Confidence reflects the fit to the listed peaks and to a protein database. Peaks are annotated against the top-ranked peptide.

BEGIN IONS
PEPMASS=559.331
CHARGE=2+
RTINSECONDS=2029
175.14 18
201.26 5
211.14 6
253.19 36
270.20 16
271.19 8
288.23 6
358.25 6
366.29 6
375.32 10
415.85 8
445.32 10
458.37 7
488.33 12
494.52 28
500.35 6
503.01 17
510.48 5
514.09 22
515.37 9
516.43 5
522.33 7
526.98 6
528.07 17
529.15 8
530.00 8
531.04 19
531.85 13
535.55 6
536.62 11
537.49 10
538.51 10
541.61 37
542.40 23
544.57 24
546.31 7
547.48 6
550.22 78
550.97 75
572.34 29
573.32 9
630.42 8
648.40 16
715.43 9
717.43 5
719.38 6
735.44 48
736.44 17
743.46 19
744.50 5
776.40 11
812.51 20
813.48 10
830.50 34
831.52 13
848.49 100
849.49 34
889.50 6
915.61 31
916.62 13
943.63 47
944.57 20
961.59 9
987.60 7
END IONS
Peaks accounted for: {"175.14": "y1", "288.23": "y2", "375.32": "y3", "488.33": "y4", "648.40": "y5", "735.44": "y6", "848.49": "y7", "503.01": "y8++", "270.20": "b2", "743.46": "b6", "830.50": "b7", "943.63": "b8", "358.25": "y3-NH3", "717.43": "y6-H2O", "987.60": "y8-NH3", "253.19": "b2-NH3", "366.29": "b3-NH3", "812.51": "b7-H2O", "715.43": "a6", "550.22": "precursor-H2O++", "736.44": "y6 isotope", "744.50": "b6 isotope", "849.49": "y7 isotope", "944.57": "b8 isotope"}
ID: LRLSC(+57.02)LSIR
Probability correct: 99%
PTMs: carbamidomethylation on C5
Monoisotopic mass: 1116.6437 Da
Matched intensity: 51%
Cleavages seen: 8 of 8
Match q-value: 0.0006

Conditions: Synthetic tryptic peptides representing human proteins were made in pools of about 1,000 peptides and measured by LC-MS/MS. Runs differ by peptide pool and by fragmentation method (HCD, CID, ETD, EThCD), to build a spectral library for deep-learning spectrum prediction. Spectra from Orbitrap Fusion ETD, fragmentation method CID. Low-resolution MS/MS; allow 0.5 m/z on fragment masses. Material: synthetic peptides.